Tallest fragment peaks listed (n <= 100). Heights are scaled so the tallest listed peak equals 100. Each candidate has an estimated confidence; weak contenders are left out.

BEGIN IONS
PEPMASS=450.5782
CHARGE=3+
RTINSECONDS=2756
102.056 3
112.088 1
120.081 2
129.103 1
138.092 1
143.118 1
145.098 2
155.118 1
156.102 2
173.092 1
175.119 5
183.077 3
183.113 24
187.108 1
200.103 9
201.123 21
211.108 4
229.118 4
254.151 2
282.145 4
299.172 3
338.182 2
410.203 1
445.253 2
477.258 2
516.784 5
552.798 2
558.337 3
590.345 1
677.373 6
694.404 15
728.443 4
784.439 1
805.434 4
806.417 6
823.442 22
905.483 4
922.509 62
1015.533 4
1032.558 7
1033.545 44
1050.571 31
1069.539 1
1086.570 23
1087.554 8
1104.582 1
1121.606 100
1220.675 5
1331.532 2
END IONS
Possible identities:
* EVAQVESLRYR, 99%
Modified residues: none; Formula: C58H96N18O19; Matched intensity: 81%; Cleavages seen: 8 of 10; Protein's organism: Homo sapiens; Observed mass: 1348.713 Da; Order not shown by the fragments: S7-R9
Marked peaks: a1 = 102.056; immonium R-17 = 112.088; y1 = 175.119; AQ internal = 200.103; a2 = 201.123; b2-18 = 211.108; b2 = 229.118; b3-18 = 282.145; VAQ internal = 299.172; y2 = 338.182; b4-18 = 410.203; y3-17 = 477.258; y8-18^2+ = 516.784; y9-17^2+ = 552.798; y4-17 = 590.345; y5-17 = 677.373; y5 = 694.404; y6-18 = 805.434; y6-17 = 806.417; y6 = 823.442; y7-17 = 905.483; y7 = 922.509; y8-18 = 1032.558; y8-17 = 1033.545; y8 = 1050.571; y9-17 = 1104.582; y9 = 1121.606; y10 = 1220.675

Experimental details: The sample was obtained from Homo sapiens. The sample: extract: MHC class I immunoprecipitated peptides. Protease: none. Analysis was carried out on orbitrap.